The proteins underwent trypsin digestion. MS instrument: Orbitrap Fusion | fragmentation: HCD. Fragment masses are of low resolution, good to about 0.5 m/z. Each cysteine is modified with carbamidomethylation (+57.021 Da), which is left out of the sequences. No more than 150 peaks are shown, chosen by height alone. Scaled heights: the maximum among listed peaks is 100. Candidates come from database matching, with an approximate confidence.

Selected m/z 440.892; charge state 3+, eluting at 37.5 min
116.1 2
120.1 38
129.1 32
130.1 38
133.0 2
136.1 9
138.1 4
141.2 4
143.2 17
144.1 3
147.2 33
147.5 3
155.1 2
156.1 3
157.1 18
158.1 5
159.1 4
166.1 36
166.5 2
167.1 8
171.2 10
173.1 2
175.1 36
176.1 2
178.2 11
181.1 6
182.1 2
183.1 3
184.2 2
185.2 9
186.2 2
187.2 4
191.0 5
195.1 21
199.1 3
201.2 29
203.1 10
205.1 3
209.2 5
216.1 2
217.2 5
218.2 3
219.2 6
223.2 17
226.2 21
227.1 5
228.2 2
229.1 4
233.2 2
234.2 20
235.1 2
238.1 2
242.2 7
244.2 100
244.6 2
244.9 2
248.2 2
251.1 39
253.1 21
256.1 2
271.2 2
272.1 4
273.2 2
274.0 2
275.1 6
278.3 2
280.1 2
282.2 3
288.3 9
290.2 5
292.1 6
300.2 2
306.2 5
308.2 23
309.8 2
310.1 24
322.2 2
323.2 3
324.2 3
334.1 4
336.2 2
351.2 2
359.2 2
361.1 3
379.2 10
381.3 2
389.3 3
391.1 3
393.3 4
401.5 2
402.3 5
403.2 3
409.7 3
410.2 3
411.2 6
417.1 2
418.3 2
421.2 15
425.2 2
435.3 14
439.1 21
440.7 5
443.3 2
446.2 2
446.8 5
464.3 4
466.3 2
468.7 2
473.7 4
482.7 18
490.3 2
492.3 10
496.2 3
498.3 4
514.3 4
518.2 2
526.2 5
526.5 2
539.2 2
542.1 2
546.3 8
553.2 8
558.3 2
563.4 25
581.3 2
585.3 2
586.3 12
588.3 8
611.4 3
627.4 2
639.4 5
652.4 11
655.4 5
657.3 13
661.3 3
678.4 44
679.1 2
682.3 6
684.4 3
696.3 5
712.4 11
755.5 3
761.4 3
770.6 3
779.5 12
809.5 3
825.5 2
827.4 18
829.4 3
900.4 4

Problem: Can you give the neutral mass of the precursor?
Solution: 1319.654 Da, found by subtracting 1.00728 from the m/z and multiplying the difference by 3.

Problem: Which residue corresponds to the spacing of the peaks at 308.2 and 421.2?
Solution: The gap equals 113.0 and corresponds to leucine or isoleucine (L/I), which has a residue mass of 113.1.

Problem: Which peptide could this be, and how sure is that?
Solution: IHGIAFEGHDPK 0.99

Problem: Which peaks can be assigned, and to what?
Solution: 244.2: y2, 251.1: b2, 120.1: Imm-F, 147.2: y1, 129.1: y1-H2O, 308.2: b3, 226.2: y2-H2O, 223.2: a2, 421.2: b4, 492.3: b5, 553.2: y5, 682.3: y6, 639.4: b6, 900.4: y8, 496.2: y4, 829.4: y7, 359.2: y3

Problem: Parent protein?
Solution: Glycerol-3-phosphate dehydrogenase [NAD(+)] (AB1Y20_003478, A0AB34JF36), residues 368 to 379.

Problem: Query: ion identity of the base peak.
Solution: The identity of the m/z 244.2 peak is y2: the last 2 residues (PK), charge 1+.